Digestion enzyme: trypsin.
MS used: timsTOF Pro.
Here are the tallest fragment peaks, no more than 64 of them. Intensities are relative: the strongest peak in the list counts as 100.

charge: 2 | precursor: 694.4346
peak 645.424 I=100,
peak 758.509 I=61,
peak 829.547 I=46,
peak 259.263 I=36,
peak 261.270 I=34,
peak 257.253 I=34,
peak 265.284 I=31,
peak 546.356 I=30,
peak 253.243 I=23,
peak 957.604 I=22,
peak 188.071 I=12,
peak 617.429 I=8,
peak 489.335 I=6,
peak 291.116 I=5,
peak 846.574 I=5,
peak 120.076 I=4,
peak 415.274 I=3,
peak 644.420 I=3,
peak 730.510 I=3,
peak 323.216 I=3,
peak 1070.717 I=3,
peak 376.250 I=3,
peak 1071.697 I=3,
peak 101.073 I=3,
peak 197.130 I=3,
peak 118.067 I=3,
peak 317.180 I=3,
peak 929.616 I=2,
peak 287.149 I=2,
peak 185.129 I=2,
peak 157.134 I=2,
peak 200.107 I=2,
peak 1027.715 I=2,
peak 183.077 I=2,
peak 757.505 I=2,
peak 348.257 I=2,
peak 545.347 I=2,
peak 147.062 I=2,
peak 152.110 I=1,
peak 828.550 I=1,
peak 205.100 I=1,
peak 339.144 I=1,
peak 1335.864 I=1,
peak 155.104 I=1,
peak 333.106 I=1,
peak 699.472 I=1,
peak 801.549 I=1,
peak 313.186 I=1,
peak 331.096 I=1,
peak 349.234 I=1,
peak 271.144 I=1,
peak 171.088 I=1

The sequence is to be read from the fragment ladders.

The precursor appears at m/z 694.4346 with charge 2+; its neutral mass is 1386.855 Da.

The b ladder begins at 1.007 (a proton) and is read from the N-terminus:
b1 376.250: +375.243 = A with the terminal +304.21
b2 489.335: +113.085 = L/I
b3 546.356: +57.021 = G
b4 645.424: +99.068 = V
b5 758.509: +113.085 = L/I
b6 829.547: +71.038 = A
b7 957.604: +128.057 = Q
Delta mass, final b ion to full peptide (MH+ minus water): 412.25 = an unread stretch

These singly charged ions give only part of the sequence: (tmtpro)-ALGVLAQ(412.25 Da). I and L are not distinguished.

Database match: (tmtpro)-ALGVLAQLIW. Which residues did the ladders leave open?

The gap of 412.25 is LIW, calculated 412.247.
Whole peptide: calculated 1386.856 Da, measured 1386.855.

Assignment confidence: firm, 99%
Annotation:
205.10 y1
376.25 b1
489.34 b2
546.36 b3
645.42 b4
758.51 b5
829.55 b6
957.60 b7
348.26 a1
617.43 a4
730.51 a5
801.55 a6
157.13 internal LA-CO
185.13 internal LA
313.19 internal LAQ